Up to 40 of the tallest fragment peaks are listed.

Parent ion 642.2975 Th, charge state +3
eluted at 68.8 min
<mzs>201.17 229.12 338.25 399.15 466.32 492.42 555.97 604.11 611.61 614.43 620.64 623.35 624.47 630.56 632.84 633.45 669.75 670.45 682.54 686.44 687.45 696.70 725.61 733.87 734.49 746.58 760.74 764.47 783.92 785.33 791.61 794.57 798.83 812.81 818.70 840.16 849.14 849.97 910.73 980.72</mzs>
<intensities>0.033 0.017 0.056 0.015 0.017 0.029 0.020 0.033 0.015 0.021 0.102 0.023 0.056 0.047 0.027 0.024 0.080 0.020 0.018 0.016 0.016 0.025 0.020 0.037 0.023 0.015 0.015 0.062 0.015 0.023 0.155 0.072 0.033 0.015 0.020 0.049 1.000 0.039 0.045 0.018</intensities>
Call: DLDDQVEEALKSEDYR [99%]
Modifications: none
Calculated mass: 1923.8698 Da
Mass error: +0.5 ppm
Backbone bonds with an ion: 4 of 15
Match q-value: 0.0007
Species: Butyrivibrio fibrisolvens
Measured neutral mass: 1923.871 Da
Residues whose order the peaks leave open: D1-L2, D4-A9, L10-D14, Y15-R16
Peak annotations:
338.25  y2
669.75  y5 or y11 2+
791.61  y13 2+
794.57  b14 2+
840.16  y14-H2O 2+
849.14  y14 2+
910.73  y7

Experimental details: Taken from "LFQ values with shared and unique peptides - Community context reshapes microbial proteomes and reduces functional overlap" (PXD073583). The sample: medium: YCFA medium. Proteins were cut into peptides with trypsin. The technique used to fragment the peptides was CID. Fragment tolerance: 0.5 m/z.